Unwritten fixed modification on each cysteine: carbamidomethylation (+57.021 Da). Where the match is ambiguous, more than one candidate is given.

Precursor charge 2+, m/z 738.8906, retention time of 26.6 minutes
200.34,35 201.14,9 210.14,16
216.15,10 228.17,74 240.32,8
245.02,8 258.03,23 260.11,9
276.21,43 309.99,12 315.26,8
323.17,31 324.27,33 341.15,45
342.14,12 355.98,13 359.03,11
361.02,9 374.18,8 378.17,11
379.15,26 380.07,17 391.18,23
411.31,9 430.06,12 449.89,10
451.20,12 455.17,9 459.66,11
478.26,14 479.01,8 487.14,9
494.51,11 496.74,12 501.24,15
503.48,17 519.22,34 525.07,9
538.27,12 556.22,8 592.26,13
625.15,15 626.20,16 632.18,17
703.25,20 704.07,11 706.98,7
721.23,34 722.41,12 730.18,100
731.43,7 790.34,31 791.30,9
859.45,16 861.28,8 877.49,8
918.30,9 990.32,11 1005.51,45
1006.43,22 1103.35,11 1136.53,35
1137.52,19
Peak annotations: y2 +EK = 276.21; y3 +D = 391.18; y4 +K = 519.22; y5 +L = 632.18; y6 +A = 703.25; y7 +S = 790.34; y8 +Q = 918.30; y8²⁺ = 459.66; y9 +S = 1005.51; y9²⁺ = 503.48; y10 +M = 1136.53; b2 +QV = 228.17; b3 +L = 341.15; y3-NH3 = 374.18; y4-H2O = 501.24; b2-H2O = 210.14; b3-H2O = 323.17; b4-NH3 = 455.17; p-H2O²⁺ = 730.18; y6 iso1 = 704.07; y7 iso1 = 791.30; y9 iso1 = 1006.43; y10 iso1 = 1137.52
Best hit: QVLMSQSALKDEK
Estimated probability: 99%
Other contenders: n/a
Mods: none; Chemical formula: C62H109N17O22S; Intensity explained: 55%; Bonds covered: 10 of 12; Protein: Uncharacterized protein YojN (yojN, O31850); Location: 219-231; Organism: Bacillus subtilis; Precursor neutral mass: 1475.767 Da

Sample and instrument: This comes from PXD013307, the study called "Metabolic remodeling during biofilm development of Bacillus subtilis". This sample is of Bacillus subtilis subsp. subtilis NCIB 3610 = ATCC 6051 = DSM 10 origin. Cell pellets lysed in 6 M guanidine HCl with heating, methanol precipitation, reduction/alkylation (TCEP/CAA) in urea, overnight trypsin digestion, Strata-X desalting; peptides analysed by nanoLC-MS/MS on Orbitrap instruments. Conditions of this sample: strain: NCIB 3610; material: pellicle biofilm cells; time: 32 h. Digestion of the proteins employed trypsin. These are HCD spectra. Fragment masses are of low resolution, good to about 0.5 m/z.